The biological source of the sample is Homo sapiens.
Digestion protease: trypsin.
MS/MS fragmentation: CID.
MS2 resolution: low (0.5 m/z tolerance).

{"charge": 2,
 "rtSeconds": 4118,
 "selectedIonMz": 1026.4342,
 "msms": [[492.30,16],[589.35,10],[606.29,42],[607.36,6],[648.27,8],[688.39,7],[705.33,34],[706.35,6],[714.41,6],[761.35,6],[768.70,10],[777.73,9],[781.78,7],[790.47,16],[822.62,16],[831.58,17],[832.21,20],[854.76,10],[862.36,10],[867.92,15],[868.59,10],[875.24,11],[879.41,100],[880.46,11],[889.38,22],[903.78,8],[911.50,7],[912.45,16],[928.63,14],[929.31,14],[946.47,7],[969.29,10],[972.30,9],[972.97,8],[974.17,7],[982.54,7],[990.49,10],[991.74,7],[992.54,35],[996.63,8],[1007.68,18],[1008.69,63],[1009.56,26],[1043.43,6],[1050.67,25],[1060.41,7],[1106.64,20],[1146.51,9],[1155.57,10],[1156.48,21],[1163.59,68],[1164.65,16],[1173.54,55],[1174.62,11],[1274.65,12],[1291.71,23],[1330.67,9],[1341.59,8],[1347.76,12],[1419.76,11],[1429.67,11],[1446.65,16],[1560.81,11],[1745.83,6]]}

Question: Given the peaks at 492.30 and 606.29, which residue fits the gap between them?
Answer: Taking the difference yields 113.99, in agreement with asparagine (N), residue mass 114.04.

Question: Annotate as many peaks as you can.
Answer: 492.30 (y4); 589.35 (y5-NH3); 606.29 (y5); 607.36 (y5 13C); 688.39 (y6-NH3); 705.33 (y6); 706.35 (y6 13C); 761.35 (b6); 790.47 (y13++); 862.36 (y7-NH3); 879.41 (y7); 880.46 (y7 13C); 889.38 (b7); 912.45 (y15++); 929.31 (b8-NH3); 946.47 (b8); 969.29 (y16++); 992.54 (y8); 1043.43 (b9-NH3); 1060.41 (b9); 1106.64 (y9); 1146.51 (y10-NH3); 1155.57 (b10-H2O); 1156.48 (b10-NH3); 1163.59 (y10); 1164.65 (y10 13C); 1173.54 (b10); 1174.62 (b10 13C); 1274.65 (y11-NH3); 1291.71 (y11); 1419.76 (y12); 1429.67 (b12-NH3); 1446.65 (b12); 1560.81 (b13); 1745.83 (b15)

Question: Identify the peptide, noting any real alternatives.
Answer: DIDEC(+57.02)QQGNLC(+71.04)VNGQC(+57.02)K, probability 0.90

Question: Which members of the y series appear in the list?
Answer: y4, y5, y6, y7, y8, y9, y10, y11, y12, y13, y15 and y16.

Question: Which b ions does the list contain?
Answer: b6, b7, b8, b9, b10, b12, b13 and b15.

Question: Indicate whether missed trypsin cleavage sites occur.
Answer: No, none.

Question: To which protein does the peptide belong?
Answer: Latent-transforming growth factor beta-binding protein 1 (LTBP1, Q14766), residues 1079 to 1095.